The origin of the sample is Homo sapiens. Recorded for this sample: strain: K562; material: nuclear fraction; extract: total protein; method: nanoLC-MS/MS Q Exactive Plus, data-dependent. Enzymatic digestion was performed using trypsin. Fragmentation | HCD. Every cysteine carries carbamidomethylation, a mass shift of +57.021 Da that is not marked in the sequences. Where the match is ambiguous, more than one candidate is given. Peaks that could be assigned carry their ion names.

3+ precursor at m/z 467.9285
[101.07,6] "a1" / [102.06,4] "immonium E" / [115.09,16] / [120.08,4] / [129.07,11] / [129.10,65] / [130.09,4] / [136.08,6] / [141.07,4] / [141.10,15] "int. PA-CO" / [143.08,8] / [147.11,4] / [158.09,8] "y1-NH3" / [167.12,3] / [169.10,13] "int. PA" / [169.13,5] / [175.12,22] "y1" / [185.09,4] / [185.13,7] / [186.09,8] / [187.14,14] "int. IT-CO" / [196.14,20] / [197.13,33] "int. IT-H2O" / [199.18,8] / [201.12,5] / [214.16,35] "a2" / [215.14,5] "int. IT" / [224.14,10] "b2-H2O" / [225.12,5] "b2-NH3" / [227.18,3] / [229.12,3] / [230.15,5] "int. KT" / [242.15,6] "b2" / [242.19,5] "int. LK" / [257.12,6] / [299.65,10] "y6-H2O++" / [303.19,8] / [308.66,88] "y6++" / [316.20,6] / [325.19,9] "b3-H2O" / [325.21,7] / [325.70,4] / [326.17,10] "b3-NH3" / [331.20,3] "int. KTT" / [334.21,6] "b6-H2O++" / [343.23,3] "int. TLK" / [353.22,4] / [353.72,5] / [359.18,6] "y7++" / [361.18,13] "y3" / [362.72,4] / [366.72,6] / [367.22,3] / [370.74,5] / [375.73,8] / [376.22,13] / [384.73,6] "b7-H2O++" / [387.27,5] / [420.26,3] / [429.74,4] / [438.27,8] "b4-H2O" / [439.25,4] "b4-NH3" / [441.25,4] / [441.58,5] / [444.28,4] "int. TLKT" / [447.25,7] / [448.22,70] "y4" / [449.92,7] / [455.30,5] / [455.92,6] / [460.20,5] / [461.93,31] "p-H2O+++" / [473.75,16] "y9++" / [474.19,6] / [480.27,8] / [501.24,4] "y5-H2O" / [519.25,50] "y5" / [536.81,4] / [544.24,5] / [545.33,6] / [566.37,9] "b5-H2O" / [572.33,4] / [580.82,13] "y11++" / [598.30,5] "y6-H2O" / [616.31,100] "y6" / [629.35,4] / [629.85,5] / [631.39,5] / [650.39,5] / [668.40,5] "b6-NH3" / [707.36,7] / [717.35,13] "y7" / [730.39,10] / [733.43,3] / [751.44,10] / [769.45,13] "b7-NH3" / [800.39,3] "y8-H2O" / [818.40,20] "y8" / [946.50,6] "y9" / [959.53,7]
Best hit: QITLKTTPASGER (confidence 99%)
Theoretical neutral mass: 1400.7623 Da | Cleavages seen: 9 of 12 | Organism: Homo sapiens | Precursor neutral mass: 1400.764 Da | Residues the ladder does not order: Q1-I2, T3-L4, G11-E12